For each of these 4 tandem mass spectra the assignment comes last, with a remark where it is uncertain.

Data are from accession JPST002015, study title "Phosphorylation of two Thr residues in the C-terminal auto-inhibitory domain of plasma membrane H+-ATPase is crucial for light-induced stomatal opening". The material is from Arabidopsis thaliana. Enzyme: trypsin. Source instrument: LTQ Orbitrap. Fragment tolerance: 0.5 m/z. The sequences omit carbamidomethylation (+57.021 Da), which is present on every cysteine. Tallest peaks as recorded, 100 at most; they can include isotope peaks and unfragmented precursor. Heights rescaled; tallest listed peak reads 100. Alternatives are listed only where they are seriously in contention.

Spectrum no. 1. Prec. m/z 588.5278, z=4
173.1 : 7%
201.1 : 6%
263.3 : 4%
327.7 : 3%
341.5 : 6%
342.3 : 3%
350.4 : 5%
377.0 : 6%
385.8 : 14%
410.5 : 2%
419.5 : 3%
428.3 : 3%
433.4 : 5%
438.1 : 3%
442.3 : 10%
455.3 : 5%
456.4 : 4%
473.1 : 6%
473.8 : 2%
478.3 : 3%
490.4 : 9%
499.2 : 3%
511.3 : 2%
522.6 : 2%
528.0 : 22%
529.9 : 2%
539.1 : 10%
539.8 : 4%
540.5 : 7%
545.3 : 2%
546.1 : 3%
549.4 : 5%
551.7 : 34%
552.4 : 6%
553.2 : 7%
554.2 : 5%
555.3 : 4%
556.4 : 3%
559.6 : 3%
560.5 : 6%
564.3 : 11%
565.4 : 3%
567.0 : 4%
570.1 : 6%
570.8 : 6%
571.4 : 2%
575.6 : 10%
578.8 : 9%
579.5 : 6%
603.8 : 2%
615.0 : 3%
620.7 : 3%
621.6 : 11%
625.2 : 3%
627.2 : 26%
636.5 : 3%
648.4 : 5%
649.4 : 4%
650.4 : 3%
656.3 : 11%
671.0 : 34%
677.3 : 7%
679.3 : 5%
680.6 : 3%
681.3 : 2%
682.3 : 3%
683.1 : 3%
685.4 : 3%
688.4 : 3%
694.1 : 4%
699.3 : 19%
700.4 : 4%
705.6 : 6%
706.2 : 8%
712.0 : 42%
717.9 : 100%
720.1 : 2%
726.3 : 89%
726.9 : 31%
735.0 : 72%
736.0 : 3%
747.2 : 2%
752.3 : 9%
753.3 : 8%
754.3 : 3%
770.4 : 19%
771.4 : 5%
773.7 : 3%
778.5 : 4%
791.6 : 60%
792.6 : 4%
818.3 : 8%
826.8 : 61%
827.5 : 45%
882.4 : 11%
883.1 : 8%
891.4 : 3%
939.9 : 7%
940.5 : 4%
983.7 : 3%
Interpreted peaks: 478.3 [y4], 549.4 [y5], 636.5 [y6], 671.0 [y12(2+)], 735.0 [y13(2+)], 490.4 [y13(3+)], 791.6 [y14(2+)], 528.0 [y14(3+)], 826.8 [y15(2+)], 551.7 [y15(3+)], 656.3 [y18(3+)], 717.9 [y20(3+)], 201.1 [b2], 699.3 [b7], 770.4 [b8], 882.4 [y16-H2O(2+)], 752.3 [b8-H2O], 173.1 [a2], 627.2 [y11(2+) or y17(3+)], 564.3 [precursor-H3PO4(4+)], 700.4 [b7 13C], 771.4 [b8 13C]
ID: TVANSPEALQSPHSS[Phospho]ESAFALK
Chance of being right: 0.35
Other candidates: TVANSPEALQSPHSSES[Phospho]AFALK [0.35]; TVANSPEALQSPHS[Phospho]SESAFALK [0.25]

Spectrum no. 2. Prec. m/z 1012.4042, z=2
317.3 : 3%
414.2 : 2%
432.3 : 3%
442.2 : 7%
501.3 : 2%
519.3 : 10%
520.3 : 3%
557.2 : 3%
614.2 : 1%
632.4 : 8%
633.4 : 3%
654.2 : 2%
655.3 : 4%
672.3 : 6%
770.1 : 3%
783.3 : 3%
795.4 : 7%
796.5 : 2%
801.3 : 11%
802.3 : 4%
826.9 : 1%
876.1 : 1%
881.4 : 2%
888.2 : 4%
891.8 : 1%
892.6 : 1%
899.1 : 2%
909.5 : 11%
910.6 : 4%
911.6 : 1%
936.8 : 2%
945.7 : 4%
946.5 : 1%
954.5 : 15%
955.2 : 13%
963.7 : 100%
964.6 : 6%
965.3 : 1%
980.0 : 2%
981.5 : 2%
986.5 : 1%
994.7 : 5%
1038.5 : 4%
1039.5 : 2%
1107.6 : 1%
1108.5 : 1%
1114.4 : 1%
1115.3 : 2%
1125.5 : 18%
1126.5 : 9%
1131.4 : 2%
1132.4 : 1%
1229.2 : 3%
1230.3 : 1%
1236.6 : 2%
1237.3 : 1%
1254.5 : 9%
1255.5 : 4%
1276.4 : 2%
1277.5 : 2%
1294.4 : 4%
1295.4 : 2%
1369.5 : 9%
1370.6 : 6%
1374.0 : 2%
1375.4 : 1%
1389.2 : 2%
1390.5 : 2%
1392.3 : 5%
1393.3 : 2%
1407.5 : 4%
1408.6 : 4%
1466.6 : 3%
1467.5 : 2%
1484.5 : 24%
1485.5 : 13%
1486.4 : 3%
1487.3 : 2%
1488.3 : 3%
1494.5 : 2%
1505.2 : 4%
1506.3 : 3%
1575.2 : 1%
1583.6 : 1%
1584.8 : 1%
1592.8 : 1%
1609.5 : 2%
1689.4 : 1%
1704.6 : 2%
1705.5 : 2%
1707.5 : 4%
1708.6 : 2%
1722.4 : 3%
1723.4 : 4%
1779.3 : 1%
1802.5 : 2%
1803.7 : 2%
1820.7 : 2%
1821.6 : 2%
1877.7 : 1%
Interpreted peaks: 317.3 [y3], 432.3 [y4], 519.3 [y5], 632.4 [y6], 795.4 [y7], 909.5 [y8], 1038.5 [y9], 1125.5 [y10], 1254.5 [y11], 1369.5 [y12], 1484.5 [y13], 770.1 [b7], 899.1 [b8], 1115.3 [b10], 1229.2 [b11], 1392.3 [b12], 1707.5 [b15], 1877.7 [b17], 1236.6 [y11-H2O], 1466.6 [y13-H2O], 783.3 [y14-H2O(2+)], 442.2 [b5-H3PO4], 557.2 [b6-H3PO4], 672.3 [b7-H3PO4], 801.3 [b8-H3PO4], 888.2 [b9-H3PO4], 1131.4 [b11-H3PO4], 1294.4 [b12-H3PO4], 1407.5 [b13-H3PO4], 1494.5 [b14-H3PO4], 1609.5 [b15-H3PO4], 963.7 [precursor-H3PO4(2+)], 520.3 [y5 13C], 633.4 [y6 13C], 796.5 [y7 13C], 802.3 [b8-H3PO4 13C], 910.6 [y8 13C], 1039.5 [y9 13C], 1126.5 [y10 13C], 1132.4 [b11-H3PO4 13C], 1230.3 [b11 13C], 1255.5 [y11 13C], 1295.4 [b12-H3PO4 13C], 1370.6 [y12 13C], 1393.3 [b12 13C], 1408.6 [b13-H3PO4 13C], 1485.5 [y13 13C], 1708.6 [b15 13C]
ID: SGES[Phospho]VDDESENYLSDLGK
Chance of being right: 0.85
Other candidates: S[Phospho]GESVDDESENYLSDLGK [0.10]

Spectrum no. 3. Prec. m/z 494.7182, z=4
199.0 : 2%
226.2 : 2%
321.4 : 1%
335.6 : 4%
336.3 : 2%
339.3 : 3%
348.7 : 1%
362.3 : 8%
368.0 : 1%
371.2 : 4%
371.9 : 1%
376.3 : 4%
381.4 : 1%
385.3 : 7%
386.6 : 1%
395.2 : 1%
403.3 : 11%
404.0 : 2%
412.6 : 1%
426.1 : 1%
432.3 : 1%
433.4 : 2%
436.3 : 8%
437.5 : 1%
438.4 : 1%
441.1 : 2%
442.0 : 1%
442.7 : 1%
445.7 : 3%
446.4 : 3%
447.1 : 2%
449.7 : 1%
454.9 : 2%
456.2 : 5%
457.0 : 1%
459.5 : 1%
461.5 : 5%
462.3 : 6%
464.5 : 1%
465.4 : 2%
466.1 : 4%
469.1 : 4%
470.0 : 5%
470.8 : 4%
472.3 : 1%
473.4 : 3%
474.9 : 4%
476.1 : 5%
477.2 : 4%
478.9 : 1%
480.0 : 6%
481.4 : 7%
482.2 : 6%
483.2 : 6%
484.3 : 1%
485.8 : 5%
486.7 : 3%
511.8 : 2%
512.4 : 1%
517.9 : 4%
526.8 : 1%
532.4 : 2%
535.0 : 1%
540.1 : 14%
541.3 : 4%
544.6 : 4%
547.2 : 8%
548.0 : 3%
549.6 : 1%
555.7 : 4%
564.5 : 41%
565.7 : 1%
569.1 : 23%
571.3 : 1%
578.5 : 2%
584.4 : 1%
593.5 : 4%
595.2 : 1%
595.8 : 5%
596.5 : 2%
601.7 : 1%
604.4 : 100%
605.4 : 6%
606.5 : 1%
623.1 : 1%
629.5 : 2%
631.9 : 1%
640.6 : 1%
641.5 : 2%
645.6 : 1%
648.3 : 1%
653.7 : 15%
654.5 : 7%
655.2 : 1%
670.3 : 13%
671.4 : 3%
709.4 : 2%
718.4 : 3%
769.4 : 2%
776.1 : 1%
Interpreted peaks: 547.2 [y8(2+)], 604.4 [y9(2+)], 403.3 [y9(3+)], 653.7 [y10(2+)], 226.2 [b2], 339.3 [b3], 670.3 [b6], 769.4 [b7], 671.4 [b6 13C]
ID: KPISDEVNDSDEEY[Phospho]KK
Chance of being right: 0.50
Other candidates: KPISDEVNDS[Phospho]DEEYKK [0.50]

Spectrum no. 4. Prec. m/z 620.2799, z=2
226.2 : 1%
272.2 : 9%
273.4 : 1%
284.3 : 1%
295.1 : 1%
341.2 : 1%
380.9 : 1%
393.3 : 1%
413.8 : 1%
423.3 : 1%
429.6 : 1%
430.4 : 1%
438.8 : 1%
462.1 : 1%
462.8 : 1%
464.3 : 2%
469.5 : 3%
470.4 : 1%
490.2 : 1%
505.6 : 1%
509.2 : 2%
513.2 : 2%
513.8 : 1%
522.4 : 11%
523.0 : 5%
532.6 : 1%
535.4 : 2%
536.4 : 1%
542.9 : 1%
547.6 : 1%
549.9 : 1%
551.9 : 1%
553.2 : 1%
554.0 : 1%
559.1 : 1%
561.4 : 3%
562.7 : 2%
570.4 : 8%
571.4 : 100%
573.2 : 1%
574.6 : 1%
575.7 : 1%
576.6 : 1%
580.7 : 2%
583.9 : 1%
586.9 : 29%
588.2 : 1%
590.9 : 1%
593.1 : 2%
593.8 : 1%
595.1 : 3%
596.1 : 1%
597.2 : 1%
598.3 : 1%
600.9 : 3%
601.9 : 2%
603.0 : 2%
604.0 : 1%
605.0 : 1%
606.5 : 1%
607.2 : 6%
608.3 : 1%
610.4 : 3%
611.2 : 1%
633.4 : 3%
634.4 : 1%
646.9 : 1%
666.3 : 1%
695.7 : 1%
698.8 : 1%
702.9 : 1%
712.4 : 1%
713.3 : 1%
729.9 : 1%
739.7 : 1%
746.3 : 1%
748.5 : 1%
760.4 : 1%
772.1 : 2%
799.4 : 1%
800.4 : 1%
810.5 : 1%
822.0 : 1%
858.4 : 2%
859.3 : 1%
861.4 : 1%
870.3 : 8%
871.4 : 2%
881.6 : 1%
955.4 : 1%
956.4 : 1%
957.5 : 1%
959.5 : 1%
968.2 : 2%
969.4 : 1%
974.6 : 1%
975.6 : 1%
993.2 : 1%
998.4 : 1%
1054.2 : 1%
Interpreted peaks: 272.2 [y2], 633.4 [y5], 513.2 [y8(2+)], 607.2 [b5], 870.3 [b8-H3PO4], 571.4 [precursor-H3PO4(2+)], 608.3 [b5 13C], 634.4 [y5 13C], 871.4 [b8-H3PO4 13C]
ID: TLS[Phospho]PKPPS[Phospho]PR
Chance of being right: 0.95